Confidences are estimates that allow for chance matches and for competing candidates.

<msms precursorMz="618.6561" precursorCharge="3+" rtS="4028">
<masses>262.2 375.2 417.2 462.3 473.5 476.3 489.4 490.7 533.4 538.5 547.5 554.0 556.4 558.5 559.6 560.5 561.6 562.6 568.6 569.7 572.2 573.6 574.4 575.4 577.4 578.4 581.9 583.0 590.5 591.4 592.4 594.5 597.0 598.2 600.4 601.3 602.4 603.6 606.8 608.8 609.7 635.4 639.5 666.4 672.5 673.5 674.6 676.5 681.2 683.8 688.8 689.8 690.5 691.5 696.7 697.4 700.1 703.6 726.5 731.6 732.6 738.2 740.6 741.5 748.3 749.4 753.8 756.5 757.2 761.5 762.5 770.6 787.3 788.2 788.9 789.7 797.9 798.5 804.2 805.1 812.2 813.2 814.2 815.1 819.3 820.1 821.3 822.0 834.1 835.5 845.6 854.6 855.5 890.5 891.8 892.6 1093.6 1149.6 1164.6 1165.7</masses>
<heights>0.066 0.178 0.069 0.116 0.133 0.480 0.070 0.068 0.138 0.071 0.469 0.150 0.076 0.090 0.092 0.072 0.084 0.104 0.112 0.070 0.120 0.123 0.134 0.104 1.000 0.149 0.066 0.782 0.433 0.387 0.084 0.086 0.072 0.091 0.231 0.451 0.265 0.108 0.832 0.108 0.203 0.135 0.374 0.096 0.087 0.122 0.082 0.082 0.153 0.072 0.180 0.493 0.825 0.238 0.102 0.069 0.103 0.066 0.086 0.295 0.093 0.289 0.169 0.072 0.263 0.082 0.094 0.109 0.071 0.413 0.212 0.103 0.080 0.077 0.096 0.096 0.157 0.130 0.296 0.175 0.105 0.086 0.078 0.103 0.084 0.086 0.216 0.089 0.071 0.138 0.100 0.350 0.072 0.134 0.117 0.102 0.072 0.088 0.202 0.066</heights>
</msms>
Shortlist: {"KIMDFLSEEAITTDLK": "confident"}
Mods: none
Molecular formula: C82H136N18O28S
Calculated mass: 1852.9492 Da
Precursor error: -1.5 ppm
Backbone bonds with an ion: 11 of 15
Order not shown by the fragments: K1-D4, D14-L15
Assigned peaks: y3 +DLK (375.2), y4 +T (476.3), y5 +T (577.4), y6 +I (690.5), y7 +A (761.5), y8 +E (890.5), y10++ +SE (554.0), y12++ +FL (683.8), b5 (635.4), b7 +LS (835.5), b9 +EE (1093.6), b9++ (547.5), b10 +A (1164.6), b10++ (583.0), b11++ +I (639.5), b12++ +T (689.8), b13++ +T (740.6), b15++ +DL (854.6), b9-H2O++ (538.5), b15-H2O++ (845.6), b14++ or y14-H2O++ (797.9), y5 isotope (578.4), y6 isotope (691.5), y7 isotope (762.5), b10 isotope (1165.7)

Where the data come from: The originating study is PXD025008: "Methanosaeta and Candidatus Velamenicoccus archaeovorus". The sample: run type: fraction series; organism: Methanosaeta and Candidatus Velamenicoccus archaeovorus (enrichment culture); material: cells; medium: methanogenic medium with limonene as carbon source; fraction: gel slice 10. Digestion protease: trypsin. Tandem mass spectra were obtained on LTQ Orbitrap Velos by means of CID fragmentation. Fragment masses are of low resolution, good to about 0.5 m/z.